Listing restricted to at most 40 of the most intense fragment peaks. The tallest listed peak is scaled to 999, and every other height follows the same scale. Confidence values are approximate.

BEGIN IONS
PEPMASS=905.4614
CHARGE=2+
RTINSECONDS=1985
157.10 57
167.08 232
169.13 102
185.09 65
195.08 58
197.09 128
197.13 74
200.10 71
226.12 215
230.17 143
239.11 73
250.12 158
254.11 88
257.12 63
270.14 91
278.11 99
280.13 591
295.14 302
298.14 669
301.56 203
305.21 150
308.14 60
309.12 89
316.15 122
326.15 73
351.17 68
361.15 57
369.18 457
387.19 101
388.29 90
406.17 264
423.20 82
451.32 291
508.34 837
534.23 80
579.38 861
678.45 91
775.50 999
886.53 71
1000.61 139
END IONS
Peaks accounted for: 451.32 (y1), 508.34 (y2), 579.38 (y3), 678.45 (y4), 775.50 (y5), 1000.61 (y7), 316.15 (b3), 387.19 (b4), 886.53 (y6-NH3), 197.09 (b2-H2O), 298.14 (b3-H2O), 369.18 (b4-H2O), 169.13 (int PV-CO), 197.13 (int PV), 200.10 (int AQ), 226.12 (int PQ), 257.12 (int QQ), 305.21 (whole tag)
Candidate peptides:
- (ac)-ATTAQQS(ph)PQPVAGK(tmtpro) (99%)
Chemical formula: C68[13C]7H126N19[15N]2O28P
Precursor mass error: +4.9 ppm
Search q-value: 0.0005
Precursor neutral mass: 1808.908 Da

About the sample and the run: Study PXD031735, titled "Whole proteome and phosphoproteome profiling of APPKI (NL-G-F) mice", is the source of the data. Biological source: Mus musculus. Conditions of this sample: material: brain. Protease for the digest: trypsin. MS/MS on Q Exactive HF, fragmentation by HCD.